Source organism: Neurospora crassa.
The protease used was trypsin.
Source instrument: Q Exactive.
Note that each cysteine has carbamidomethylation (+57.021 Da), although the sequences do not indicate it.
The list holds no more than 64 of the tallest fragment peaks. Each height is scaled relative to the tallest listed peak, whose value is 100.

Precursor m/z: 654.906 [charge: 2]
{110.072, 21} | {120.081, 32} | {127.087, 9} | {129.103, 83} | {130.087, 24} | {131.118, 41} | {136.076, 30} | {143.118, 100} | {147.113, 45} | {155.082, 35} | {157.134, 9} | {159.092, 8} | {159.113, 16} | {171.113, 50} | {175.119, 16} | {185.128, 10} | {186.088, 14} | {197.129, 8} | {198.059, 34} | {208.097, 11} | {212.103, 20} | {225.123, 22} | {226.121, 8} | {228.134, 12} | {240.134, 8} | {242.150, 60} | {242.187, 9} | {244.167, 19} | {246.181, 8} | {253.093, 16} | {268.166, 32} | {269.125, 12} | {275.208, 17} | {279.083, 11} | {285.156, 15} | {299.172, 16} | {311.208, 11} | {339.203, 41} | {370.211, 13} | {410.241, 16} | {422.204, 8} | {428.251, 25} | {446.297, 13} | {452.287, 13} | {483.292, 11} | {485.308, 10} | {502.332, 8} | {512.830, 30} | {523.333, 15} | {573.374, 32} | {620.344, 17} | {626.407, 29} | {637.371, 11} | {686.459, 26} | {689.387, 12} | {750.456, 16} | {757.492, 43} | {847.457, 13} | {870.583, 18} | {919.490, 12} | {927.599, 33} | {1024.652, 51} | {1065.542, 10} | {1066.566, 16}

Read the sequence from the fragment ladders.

Since the precursor at m/z 654.906 has charge 2+, its neutral mass is 1307.797 Da.

y-ion series, C-terminus onward, starting at 19.018 (water plus a proton):
y1 147.113: +128.095 = K
y2 275.208: +128.095 = K
y4 502.332: +227.124 = possibly A + R, or L/I + N, or Q + V
y5 573.374: +71.042 = A
y6 686.459: +113.085 = L/I
y7 757.492: +71.033 = A
y8 870.583: +113.091 = L/I
y9 927.599: +57.016 = G
y10 1024.652: +97.053 = P
Gap from the last y ion to MH+: 284.15 = possibly Q + R

b ladder as read from the N-terminus, with a proton (1.007) as the base:
b2 171.113: +170.106 = possibly A + V, or G + L/I
b3 285.156: +114.043 = N

The steps fix <170.106>NPGLALA<227.124>KK, where a mass stands for residues that they leave open. L is written for L/I.

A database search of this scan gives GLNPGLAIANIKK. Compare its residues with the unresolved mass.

The gap of 170.106 is GL, calculated 170.106.
The gap of 227.124 is NI, calculated 227.127.
Total: 1307.793 Da calculated, 1307.797 Da from the precursor.

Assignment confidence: 0.99
Interpreted peaks: 129.103 [y1-H2O], 130.087 [y1-NH3], 143.118 [a2], 147.113 [y1], 171.113 [b2], 242.150 [int(GLA)], 268.166 [int(PGL)], 269.125 [int(NPG)], 275.208 [y2], 285.156 [b3], 299.172 [int(IAN)], 339.203 [int(PGLA)], 370.211 [int(AIAN)], 422.204 [b5-NH3], 452.287 [int(PGLAI)], 485.308 [y4-NH3], 502.332 [y4], 512.830 [y10^2+], 573.374 [y5], 686.459 [y6], 757.492 [y7], 870.583 [y8], 927.599 [y9], 1024.652 [y10]